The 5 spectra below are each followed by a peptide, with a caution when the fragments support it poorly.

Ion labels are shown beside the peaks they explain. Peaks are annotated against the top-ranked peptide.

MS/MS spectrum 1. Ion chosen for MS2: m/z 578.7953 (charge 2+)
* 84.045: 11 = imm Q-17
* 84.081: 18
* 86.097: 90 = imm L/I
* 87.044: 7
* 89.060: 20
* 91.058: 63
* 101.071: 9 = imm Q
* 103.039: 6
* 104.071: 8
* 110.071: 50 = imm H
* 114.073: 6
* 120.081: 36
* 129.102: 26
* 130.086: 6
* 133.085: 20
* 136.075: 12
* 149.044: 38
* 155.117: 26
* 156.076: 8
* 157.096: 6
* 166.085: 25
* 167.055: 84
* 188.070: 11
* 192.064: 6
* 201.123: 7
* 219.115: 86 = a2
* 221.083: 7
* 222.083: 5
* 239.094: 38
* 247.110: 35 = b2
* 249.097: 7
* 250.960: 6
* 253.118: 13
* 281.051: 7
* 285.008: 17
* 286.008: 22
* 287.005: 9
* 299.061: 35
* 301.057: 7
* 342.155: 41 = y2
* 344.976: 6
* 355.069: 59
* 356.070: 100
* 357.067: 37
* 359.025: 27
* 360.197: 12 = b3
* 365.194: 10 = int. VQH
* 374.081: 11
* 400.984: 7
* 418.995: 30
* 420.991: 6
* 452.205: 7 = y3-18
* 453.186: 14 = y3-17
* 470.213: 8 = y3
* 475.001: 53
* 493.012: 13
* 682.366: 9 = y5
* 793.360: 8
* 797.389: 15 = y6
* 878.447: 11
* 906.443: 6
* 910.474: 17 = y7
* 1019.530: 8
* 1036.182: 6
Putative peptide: M[+15.9949]VLDIVQHW [99%]

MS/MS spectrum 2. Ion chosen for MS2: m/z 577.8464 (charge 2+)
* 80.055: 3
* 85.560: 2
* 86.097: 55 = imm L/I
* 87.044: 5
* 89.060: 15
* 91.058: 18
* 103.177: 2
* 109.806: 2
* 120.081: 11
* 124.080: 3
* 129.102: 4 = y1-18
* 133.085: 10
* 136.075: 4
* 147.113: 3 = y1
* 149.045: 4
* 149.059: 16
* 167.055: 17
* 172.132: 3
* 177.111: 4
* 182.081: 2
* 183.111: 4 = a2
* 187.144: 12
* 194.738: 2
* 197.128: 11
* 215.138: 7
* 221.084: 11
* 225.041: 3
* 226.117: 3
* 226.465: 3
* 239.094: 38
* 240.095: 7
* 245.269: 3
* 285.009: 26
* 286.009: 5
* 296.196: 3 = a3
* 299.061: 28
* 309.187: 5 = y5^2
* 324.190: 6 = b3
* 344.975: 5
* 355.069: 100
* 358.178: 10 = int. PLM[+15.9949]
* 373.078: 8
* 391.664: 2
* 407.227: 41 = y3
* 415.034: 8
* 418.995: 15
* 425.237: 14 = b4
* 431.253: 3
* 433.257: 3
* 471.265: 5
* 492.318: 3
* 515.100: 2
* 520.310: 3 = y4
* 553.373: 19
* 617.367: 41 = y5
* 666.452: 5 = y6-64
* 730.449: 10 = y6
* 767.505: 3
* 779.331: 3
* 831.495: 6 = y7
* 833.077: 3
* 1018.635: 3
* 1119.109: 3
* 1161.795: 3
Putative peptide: [-17.0265]-QVLTLPLM[+15.9949]LK [98%]

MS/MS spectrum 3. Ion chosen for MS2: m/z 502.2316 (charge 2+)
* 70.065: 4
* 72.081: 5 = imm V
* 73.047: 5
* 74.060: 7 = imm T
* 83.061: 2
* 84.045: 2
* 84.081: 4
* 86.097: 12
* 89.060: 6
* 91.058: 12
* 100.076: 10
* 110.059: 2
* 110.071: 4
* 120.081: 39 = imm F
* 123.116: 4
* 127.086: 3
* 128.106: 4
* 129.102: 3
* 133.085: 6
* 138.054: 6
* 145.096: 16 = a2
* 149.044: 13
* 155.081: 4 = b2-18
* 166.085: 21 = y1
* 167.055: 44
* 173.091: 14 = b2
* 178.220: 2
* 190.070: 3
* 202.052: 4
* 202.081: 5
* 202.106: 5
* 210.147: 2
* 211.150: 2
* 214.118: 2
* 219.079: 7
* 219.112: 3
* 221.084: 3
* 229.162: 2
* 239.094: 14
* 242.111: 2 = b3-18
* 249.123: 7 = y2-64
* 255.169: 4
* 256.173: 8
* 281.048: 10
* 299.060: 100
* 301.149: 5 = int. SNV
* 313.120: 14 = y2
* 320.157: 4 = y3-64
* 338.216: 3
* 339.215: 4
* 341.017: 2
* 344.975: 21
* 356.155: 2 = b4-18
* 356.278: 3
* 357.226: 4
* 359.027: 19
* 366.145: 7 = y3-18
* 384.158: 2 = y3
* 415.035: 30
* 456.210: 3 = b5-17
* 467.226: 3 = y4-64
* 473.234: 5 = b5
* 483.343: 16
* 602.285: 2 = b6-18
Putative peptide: ATSNVFAM[+15.9949]F [90%]

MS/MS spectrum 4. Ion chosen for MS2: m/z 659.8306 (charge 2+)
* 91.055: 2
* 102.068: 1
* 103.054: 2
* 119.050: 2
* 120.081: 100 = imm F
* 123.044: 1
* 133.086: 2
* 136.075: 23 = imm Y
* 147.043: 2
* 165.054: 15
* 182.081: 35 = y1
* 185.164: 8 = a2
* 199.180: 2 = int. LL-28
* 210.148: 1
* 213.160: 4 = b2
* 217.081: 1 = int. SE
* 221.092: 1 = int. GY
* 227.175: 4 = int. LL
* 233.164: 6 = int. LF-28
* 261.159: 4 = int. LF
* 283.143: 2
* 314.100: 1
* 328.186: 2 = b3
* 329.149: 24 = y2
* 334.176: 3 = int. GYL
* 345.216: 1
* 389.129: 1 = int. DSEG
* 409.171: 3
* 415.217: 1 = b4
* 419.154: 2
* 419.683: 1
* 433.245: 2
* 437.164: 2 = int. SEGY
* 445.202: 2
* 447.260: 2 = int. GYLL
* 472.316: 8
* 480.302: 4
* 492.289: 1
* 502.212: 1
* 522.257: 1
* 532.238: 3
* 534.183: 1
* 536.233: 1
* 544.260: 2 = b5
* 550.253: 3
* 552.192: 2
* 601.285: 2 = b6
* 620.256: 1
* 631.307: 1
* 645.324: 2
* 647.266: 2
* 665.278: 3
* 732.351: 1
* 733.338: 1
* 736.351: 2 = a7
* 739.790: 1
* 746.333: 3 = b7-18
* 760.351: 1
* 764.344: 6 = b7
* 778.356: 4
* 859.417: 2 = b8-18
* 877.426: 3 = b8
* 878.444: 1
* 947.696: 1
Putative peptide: VLDSEGYLLFY [99%]

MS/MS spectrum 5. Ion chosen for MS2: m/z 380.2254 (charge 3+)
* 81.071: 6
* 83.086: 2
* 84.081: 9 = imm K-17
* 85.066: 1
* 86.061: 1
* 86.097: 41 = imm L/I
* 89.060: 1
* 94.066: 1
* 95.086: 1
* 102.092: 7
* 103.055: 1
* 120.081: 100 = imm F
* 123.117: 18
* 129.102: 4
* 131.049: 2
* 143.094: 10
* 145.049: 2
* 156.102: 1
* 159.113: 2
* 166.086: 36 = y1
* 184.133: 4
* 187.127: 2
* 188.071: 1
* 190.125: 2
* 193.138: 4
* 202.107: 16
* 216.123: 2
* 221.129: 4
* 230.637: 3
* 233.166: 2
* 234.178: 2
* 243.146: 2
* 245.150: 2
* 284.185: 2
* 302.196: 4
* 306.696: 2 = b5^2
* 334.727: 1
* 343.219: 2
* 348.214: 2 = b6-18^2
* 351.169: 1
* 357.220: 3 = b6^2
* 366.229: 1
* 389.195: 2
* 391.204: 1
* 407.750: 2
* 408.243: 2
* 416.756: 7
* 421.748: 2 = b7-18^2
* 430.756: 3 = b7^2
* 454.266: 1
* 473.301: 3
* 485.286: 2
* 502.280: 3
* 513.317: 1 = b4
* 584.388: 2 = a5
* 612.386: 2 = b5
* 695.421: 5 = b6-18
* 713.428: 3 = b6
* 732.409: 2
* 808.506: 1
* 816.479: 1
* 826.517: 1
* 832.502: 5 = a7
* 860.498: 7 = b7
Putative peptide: KIRDVTFLF [80%]

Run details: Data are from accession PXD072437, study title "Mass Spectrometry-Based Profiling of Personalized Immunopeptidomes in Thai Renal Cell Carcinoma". Species of origin: Homo sapiens. Sample preparation did not include digestion with a protease. Spectra from Q Exactive HF.